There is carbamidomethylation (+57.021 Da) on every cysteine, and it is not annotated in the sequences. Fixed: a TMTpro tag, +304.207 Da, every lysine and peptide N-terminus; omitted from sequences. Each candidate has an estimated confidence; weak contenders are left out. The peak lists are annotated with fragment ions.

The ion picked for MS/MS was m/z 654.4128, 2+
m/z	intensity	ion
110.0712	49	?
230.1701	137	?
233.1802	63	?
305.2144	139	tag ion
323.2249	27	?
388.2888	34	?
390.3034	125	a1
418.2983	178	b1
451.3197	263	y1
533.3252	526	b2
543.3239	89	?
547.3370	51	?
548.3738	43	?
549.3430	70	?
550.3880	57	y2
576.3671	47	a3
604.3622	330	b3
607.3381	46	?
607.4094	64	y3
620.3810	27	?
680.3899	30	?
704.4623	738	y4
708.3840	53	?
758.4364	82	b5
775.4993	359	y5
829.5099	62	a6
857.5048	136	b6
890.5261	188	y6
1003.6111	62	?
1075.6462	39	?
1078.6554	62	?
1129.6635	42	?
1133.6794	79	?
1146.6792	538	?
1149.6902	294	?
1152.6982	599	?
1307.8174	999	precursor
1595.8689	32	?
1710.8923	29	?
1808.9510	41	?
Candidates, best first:
1. IDAPGVK, probability 0.99
Elemental formula: C47[13C]14H104N10[15N]4O16; Explained intensity: 63%; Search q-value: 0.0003; Protein match: Xaa-Pro aminopeptidase 1 (Xpnpep1, O54975); Protein positions: 242-248; Neutral mass: 1306.811 Da; Order taken from the database: none

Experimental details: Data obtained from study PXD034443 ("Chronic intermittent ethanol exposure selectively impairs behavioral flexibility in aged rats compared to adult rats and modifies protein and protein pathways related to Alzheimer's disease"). Sample species: Rattus norvegicus. Sample details: material: hippocampus; time: young adult (8 weeks old at start); tmt mix: ethanol gavage and water gavage rats; fraction: 5. Digestion enzyme: trypsin. MS instrument: Q Exactive HF.